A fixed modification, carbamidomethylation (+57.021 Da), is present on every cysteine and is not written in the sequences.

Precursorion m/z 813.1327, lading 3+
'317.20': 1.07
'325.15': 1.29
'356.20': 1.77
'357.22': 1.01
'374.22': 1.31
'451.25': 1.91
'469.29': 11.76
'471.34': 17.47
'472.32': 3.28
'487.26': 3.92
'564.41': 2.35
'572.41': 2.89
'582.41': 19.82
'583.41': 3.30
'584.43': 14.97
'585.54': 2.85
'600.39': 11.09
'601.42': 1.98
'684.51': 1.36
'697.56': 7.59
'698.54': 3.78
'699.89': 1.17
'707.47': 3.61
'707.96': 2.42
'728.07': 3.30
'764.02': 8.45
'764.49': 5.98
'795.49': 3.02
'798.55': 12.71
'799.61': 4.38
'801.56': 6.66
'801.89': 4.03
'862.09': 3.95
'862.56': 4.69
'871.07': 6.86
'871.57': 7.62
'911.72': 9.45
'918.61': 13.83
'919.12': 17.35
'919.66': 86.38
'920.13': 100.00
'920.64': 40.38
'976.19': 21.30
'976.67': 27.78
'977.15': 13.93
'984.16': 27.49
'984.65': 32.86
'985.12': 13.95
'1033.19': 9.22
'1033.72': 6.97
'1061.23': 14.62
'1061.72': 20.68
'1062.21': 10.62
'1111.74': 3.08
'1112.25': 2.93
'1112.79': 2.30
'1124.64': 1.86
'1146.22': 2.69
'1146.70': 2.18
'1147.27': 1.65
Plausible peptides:
1. SGATGLLPGMVSRGELLTLLPNLK	99%
Modified residues: none
Monoisotopic mass: 2436.3774 Da
Explained intensity: 45%
Organism: Acidithiobacillus caldus
Residues the ladder does not order: S1-A3, G5-L6, P8-E15, T18-L19, P21-L23
Fragment assignments:
ion	m/z
y17++	919.66
b20++	984.16
y18++	976.19
b7-H2O	582.41
y4	471.34
y5	584.43
y20++	1061.23
b19-H2O++	918.61
y7	798.55
b6-H2O	469.29
b7	600.39
y8	911.72
b16++	764.02
y7 M+1	799.61
b6	487.26
b15++	707.47
b7-H2O M+1	583.41
y4 M+1	472.32
y21++	1111.74
a7	572.41
y5 M+1	585.54
b23++	1146.22
b7 M+1	601.42
b4	317.20

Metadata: Species sampled: Acidithiobacillus caldus. Sample details: material: planktonic cells. Cleaved with trypsin. Spectra from LTQ Orbitrap Elite. The fragment scans are low resolution (about ±0.5 m/z).